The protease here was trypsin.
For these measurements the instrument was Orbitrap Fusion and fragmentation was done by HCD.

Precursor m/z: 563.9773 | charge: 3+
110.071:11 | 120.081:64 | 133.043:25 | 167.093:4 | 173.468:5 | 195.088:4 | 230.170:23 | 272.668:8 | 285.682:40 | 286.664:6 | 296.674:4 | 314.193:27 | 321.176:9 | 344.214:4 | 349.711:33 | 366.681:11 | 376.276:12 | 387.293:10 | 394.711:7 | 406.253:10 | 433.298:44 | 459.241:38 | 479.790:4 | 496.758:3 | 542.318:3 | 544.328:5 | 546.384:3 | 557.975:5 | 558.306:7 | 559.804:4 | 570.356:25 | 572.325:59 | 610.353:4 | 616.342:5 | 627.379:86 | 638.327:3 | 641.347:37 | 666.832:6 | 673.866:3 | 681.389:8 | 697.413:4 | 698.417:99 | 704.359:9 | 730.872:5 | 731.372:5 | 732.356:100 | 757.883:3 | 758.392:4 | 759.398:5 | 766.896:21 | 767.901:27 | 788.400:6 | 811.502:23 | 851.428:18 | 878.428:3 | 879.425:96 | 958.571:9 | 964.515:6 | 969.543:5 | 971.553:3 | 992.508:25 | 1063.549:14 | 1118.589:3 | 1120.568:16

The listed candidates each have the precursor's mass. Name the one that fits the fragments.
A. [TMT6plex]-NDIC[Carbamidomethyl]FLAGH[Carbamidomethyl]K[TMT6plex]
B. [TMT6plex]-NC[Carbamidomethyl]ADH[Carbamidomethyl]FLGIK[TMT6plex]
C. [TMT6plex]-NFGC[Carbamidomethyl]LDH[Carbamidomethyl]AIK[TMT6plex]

(A)
Matching the b and y ions to the spectrum gives 22 for A, 4 for B and 3 for C.

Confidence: fairly confident, 90%
Explained peaks: imm. H = 110.071 | imm. F = 120.081 | imm. C(cam) = 133.043 | whole tag = 230.170 | y2(2+) = 285.682 | y3(2+) = 314.193 | b1 = 344.214 | y4(2+) = 349.711 | y1 = 376.276 | y5(2+) = 406.253 | b2 = 459.241 | y6(2+) = 479.790 | a3 = 544.328 | parent-H2O(3+) = 557.975 | parent-NH3(3+) = 558.306 | y7(2+) = 559.804 | y2 = 570.356 | b3 = 572.325 | y3-NH3 = 610.353 | y8(2+) = 616.342 | y3 = 627.379 | y9(2+) = 673.866 | y4-NH3 = 681.389 | y4 = 698.417 | a4 = 704.359 | b4 = 732.356 | y5 = 811.502 | a5 = 851.428 | b5 = 879.425 | y6 = 958.571 | a6 = 964.515 | b6 = 992.508 | b7 = 1063.549 | b8 = 1120.568